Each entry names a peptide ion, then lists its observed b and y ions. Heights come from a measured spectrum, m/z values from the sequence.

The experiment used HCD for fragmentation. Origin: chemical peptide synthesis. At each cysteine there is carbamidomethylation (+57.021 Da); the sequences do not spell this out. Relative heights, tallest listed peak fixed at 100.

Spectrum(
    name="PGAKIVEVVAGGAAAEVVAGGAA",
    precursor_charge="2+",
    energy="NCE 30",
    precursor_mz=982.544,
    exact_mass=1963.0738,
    productMz=[161.092, 218.114, 226.119, 275.135, 346.172, 354.214, 445.241, 467.298, 539.816, 544.309, 566.366, 575.335, 610.854, 646.372, 695.409, 710.893, 760.428, 794.477, 809.962, 893.545, 902.502, 964.583, 1021.604, 1078.625, 1149.663, 1220.700, 1291.737, 1420.779, 1519.848],
    height=[5, 5, 6, 10, 19, 9, 15, 7, 7, 5, 15, 12, 27, 26, 26, 100, 44, 53, 14, 41, 5, 34, 9, 8, 15, 12, 12, 11, 11],
    label=["y2", "y3", "b3", "y4", "y5", "b4", "y6", "b5", "b12++", "y7", "b6", "b13++", "b14++", "b15++", "b7", "b16++", "b17++", "b8", "b18++", "b9", "b21++", "b10", "b11", "b12", "b13", "b14", "b15", "b16", "b17"]
)

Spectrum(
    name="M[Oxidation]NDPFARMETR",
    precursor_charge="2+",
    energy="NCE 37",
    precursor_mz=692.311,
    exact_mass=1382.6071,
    productMz=[175.119, 262.086, 276.167, 382.198, 405.209, 504.258, 536.250, 618.793],
    height=[16, 3, 35, 2, 2, 100, 4, 3],
    label=["y1", "b2", "y2", "y6++", "y3", "y8++", "y4", "y10++"]
)

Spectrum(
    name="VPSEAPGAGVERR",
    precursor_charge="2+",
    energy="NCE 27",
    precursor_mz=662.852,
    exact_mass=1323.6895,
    productMz=[175.119, 197.128, 331.220, 413.203, 421.236, 456.754, 484.240, 521.275, 564.791, 613.318, 616.353, 841.464, 912.501, 994.484, 1041.544, 1128.576, 1150.585],
    height=[25, 7, 47, 12, 18, 100, 23, 8, 35, 80, 4, 41, 14, 30, 5, 8, 22],
    label=["y1", "b2", "y2", "b4", "y8++", "y9++", "b5", "y10++", "y11++", "y12++", "y5", "y8", "y9", "b11", "y10", "y11", "b12"]
)

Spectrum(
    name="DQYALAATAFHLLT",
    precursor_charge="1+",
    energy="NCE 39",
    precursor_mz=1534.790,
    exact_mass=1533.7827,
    productMz=[244.093, 407.156, 478.193, 483.293, 591.277, 662.314, 733.352, 834.399],
    height=[100, 73, 42, 6, 16, 16, 6, 5],
    label=["b2", "b3", "b4", "y4", "b5", "b6", "b7", "b8"]
)

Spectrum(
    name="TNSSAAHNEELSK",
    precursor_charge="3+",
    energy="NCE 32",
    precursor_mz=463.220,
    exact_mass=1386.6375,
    productMz=[147.113, 234.145, 347.229, 428.712, 464.230, 476.271, 499.749, 543.265, 586.781, 719.357, 856.416, 927.453, 998.490],
    height=[84, 100, 39, 63, 43, 23, 44, 88, 90, 73, 99, 66, 21],
    label=["y1", "y2", "y3", "y7++", "y8++", "y4", "y9++", "y10++", "y11++", "y6", "y7", "y8", "y9"]
)

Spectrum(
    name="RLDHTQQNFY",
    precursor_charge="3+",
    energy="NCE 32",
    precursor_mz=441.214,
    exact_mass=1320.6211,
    productMz=[182.081, 261.643, 270.192, 312.167, 329.150, 376.196, 385.219, 440.225, 497.247, 522.278, 570.781, 623.326, 751.385, 879.443, 993.486],
    height=[82, 15, 4, 21, 7, 66, 65, 100, 70, 51, 6, 33, 46, 7, 7],
    label=["y1", "b4++", "b2", "b5++", "y2", "b6++", "b3", "b7++", "b8++", "b4", "b9++", "b5", "b6", "b7", "b8"]
)

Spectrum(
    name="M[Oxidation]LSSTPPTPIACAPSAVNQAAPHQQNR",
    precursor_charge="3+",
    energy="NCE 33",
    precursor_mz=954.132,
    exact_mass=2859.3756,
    productMz=[175.119, 261.127, 348.159, 390.199, 545.279, 759.382, 779.391, 850.428, 874.916, 921.465, 1015.503, 1049.524, 1114.553, 1163.079, 1163.566, 1262.635, 1517.757, 1588.794],
    height=[13, 50, 28, 9, 7, 8, 53, 14, 5, 10, 10, 8, 8, 73, 100, 7, 23, 7],
    label=["y1", "b2", "b3", "y6++", "y4", "y14++", "y6", "y7", "y16++", "y8", "y19++", "y9", "y21++", "y22++", "y10", "y11", "y14", "y15"]
)